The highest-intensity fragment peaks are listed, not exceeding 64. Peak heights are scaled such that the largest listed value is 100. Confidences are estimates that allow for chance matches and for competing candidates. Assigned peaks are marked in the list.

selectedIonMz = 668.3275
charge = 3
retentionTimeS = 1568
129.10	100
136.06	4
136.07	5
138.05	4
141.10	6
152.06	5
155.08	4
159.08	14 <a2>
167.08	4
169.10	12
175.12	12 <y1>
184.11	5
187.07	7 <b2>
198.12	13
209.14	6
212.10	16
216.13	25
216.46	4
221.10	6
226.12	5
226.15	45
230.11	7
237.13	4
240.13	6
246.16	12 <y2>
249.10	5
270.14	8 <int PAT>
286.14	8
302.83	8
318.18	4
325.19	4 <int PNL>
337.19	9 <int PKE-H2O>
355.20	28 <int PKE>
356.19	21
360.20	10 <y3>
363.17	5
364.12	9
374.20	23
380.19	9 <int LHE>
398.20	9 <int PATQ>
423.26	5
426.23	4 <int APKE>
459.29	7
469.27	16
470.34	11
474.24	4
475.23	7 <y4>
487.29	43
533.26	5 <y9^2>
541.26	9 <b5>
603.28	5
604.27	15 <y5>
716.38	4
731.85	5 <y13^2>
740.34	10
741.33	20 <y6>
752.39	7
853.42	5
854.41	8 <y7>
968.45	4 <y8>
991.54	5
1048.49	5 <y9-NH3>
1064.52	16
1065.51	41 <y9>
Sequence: DAPKEPATQPNLHEN[Deamidated]NAR 0.65 / DAPKEPATQPNLHENN[Deamidated]AR 0.20

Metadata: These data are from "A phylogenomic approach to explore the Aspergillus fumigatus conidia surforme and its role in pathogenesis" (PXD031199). Conditions of this sample: material: conidial surface peptides (trypsin shaving); medium: potato dextrose agar. Proteins were cut into peptides with trypsin. MS used: Q Exactive HF.